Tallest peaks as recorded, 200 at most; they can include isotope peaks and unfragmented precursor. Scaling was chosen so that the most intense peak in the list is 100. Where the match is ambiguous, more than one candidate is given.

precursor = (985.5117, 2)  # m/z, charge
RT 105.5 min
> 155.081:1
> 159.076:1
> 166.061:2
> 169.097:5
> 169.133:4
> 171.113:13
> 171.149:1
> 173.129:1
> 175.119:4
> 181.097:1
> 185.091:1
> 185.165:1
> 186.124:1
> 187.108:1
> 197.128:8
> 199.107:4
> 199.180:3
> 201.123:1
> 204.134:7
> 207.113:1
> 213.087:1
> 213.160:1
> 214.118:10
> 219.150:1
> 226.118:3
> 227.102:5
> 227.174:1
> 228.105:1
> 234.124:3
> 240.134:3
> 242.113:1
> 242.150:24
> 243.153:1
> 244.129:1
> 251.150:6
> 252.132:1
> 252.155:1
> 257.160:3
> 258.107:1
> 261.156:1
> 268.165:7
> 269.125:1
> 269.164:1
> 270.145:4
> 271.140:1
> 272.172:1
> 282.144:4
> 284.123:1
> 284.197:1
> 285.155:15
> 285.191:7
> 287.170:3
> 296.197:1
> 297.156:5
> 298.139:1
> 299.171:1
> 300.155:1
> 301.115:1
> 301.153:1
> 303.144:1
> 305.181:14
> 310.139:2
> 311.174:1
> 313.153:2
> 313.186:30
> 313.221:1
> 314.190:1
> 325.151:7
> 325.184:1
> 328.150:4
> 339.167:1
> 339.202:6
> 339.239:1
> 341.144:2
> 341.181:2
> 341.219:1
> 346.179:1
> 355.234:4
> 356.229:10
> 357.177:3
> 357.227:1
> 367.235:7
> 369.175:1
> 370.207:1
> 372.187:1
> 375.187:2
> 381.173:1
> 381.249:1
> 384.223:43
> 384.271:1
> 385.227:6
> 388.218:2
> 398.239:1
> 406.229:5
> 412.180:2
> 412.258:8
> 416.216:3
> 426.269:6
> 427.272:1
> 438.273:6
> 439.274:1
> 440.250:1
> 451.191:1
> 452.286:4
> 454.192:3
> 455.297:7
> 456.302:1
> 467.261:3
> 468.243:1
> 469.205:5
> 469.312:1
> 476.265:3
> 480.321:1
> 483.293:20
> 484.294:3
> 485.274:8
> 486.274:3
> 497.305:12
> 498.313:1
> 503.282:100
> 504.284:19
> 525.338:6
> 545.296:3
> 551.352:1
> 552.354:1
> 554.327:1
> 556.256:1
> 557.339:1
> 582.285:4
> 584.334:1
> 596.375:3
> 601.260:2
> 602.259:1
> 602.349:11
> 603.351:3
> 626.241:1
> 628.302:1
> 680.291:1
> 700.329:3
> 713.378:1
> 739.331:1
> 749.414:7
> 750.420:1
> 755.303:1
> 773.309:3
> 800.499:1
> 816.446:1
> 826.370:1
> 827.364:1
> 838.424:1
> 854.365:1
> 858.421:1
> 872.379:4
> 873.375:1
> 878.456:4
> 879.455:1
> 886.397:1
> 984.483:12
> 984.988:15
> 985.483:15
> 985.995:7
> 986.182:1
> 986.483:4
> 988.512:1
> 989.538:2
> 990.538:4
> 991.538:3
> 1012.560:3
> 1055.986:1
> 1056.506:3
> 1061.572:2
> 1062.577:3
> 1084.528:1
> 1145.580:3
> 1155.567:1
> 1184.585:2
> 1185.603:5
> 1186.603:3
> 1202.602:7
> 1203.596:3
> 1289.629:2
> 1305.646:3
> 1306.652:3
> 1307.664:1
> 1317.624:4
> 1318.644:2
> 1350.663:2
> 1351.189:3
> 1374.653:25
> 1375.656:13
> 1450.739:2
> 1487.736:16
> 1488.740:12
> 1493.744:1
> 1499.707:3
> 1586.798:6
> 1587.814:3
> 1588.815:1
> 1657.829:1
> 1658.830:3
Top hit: AVAAAVLGDGN[-17.0265]AVEFVPTTGK - 0.70
Peak identities:
159.076: internal-TG
169.133: internal-VP-28
171.113: b2
181.097: internal-PT-18
185.165: internal-VL-28
186.124: y2-18
187.108: y2-17
197.128: internal-VP
199.107: internal-PT
204.134: y2
213.160: internal-VL
214.118: internal-AAA
242.150: b3
243.153: b3+i
282.144: internal-AVE-18
284.197: internal-AVL
285.191: a4
287.170: y3-18
300.155: internal-AVE
305.181: y3
313.186: b4
314.190: b4+i
325.151: internal-GN[-17.0265]AV
341.219: internal-AVLG
355.234: internal-AAVL
356.229: a5
357.177: internal-PTTG
384.223: b5
385.227: b5+i
388.218: y4-18
406.229: y4
455.297: a6
456.302: a6+i
483.293: b6
484.294: b6+i
485.274: y5-18
486.274: y5-18+i
503.282: y5
504.284: y5+i
584.334: y6-18
596.375: b7
602.349: y6
603.351: y6+i
749.414: y7
750.420: y7+i
878.456: y8
879.455: y8+i
1145.580: y11
1184.585: y12-18
1202.602: y12
1203.596: y12+i
1317.624: y13
1350.663: b15-18
1374.653: y14
1375.656: y14+i
1487.736: y15
1488.740: y15+i
1586.798: y16
1587.814: y16+i
1588.815: y16+2i
1657.829: y17
1658.830: y17+i

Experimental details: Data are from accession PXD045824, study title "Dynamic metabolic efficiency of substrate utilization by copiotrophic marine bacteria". The study's record names Alteromonas macleodii and Ruegeria pomeroyi DSS-3. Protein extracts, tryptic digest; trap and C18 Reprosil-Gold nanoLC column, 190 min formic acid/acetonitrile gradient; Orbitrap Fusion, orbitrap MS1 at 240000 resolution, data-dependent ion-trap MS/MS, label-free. Conditions of this sample: strain: DSS-3; material: cells; medium: acetate. Digested with trypsin. MS used: Orbitrap Fusion.